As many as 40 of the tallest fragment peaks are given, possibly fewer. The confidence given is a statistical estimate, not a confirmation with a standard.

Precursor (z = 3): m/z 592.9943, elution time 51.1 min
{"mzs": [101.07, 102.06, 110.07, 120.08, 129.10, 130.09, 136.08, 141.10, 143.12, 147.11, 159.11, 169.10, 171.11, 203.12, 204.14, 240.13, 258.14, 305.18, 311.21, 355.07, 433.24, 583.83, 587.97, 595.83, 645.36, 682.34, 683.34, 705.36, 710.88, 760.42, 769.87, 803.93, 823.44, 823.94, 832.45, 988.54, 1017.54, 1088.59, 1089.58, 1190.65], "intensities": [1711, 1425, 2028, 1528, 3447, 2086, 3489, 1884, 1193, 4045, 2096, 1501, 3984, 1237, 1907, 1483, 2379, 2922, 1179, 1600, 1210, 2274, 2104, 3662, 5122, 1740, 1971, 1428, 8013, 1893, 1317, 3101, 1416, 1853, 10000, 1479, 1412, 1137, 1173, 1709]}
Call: IGSVMVTTSRNVVQTGK, probability 0.99
Mods: none; Formula: C74H133N23O25S; Monoisotopic mass: 1775.9564 Da; Precursor error: +2.6 ppm; Share of listed intensity explained: 65%; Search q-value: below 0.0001; Neutral mass: 1775.961 Da; Order not shown by the fragments: T7-V13
Assigned peaks: 147.11 = y1+ +K, 204.14 = y2+ +G, 305.18 = y3+ +T, 433.24 = y4+ +Q, 1190.65 = y11+, 595.83 = y11++, 645.36 = y12++ +V, 710.88 = y13++ +M, 760.42 = y14++ +V, 803.93 = y15++ +S, 832.45 = y16++ +G, 171.11 = b2+ +IG, 258.14 = b3+ +S, 129.10 = y1-H2O+, 130.09 = y1-NH3+, 823.44 = y16-H2O++, 240.13 = b3-H2O+, 143.12 = a2+, 101.07 = Imm-Q, 823.94 = y16-H2O++ M+1

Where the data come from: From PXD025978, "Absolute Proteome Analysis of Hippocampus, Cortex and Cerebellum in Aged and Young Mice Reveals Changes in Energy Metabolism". The sample derives from Mus musculus. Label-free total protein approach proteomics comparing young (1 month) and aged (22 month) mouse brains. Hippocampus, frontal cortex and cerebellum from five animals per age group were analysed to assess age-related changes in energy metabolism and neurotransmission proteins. Conditions of this sample: strain: C57BL/10J; extract: SDS lysate, MED FASP LysC and trypsin digest. Digestion enzyme: trypsin. These are HCD spectra acquired on Q Exactive HF.